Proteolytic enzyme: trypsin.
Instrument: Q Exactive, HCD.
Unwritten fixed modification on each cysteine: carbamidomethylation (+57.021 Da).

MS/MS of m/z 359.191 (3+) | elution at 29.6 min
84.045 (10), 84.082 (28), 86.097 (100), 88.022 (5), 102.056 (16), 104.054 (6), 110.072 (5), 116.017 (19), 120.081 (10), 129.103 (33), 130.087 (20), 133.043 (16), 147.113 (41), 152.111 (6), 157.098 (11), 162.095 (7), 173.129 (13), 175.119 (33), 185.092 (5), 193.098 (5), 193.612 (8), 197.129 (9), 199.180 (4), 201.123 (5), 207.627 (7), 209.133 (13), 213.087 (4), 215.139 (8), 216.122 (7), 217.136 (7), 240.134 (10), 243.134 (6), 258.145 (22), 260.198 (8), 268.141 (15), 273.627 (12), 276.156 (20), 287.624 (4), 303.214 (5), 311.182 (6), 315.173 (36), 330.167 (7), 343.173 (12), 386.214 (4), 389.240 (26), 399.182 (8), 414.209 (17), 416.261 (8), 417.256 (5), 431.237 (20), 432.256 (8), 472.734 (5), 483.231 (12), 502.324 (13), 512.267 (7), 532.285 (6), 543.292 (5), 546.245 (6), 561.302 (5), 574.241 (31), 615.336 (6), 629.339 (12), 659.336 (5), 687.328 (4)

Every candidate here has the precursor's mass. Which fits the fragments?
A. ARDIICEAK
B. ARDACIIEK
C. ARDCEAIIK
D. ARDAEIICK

Selected: B, ARDACIIEK. Match counts for b and y ions: 2 for A, 9 for B, 3 for C and 3 for D.

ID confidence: almost certain, 99%
Fragment matches: immonium E-H2O = 84.045; immonium K-NH3 = 84.082; immonium L/I = 86.097; immonium E = 102.056; y1-H2O = 129.103; y1-NH3 = 130.087; immonium C(cam) = 133.043; y1 = 147.113; int(IE-CO) = 215.139; int(IE) = 243.134; y2-H2O = 258.145; y2 = 276.156; b5^2 = 287.624; b3 = 343.173; a4 = 386.214; y3 = 389.240; b4 = 414.209; y4 = 502.324; a5 = 546.245; b5 = 574.241; b6 = 687.328